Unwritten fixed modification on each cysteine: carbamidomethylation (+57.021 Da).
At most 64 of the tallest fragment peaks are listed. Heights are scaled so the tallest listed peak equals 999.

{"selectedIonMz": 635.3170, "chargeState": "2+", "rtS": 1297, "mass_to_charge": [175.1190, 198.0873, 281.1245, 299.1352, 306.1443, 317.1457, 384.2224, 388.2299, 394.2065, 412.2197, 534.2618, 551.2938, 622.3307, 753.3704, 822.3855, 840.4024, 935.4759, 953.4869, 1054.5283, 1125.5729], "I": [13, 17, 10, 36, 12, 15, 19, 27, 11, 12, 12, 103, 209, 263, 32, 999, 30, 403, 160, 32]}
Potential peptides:
#1 GSATLSM(+15.99)AFAAAR [confident, 99%]
Theoretical neutral mass: 1268.6183 Da | Precursor mass error: +0.9 ppm | Intensity explained: 84% | Bonds covered: 7 of 12 | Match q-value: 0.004 | Peptide ends: one end was not made by the enzyme | Residues whose order the peaks leave open: G1-S2, M7-F9
Fragment assignments:
175.1190 → y1
388.2299 → y4
753.3704 → y7
840.4024 → y8
953.4869 → y9
1054.5283 → y10
1125.5729 → y11
317.1457 → b4
822.3855 → y8-H2O
935.4759 → y9-H2O
198.0873 → b3-H2O
299.1352 → b4-H2O
412.2197 → b5-H2O

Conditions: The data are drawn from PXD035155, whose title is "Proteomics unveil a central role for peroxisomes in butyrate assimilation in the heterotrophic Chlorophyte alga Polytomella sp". Species: Polytomella sp. SAG 198.80. Sample details: strain: SAG 198.80; material: cells; medium: HBP medium with butyrate (1 gC/L); time: exponential growth phase. The sample was digested using trypsin. Spectra were acquired on Q Exactive HF.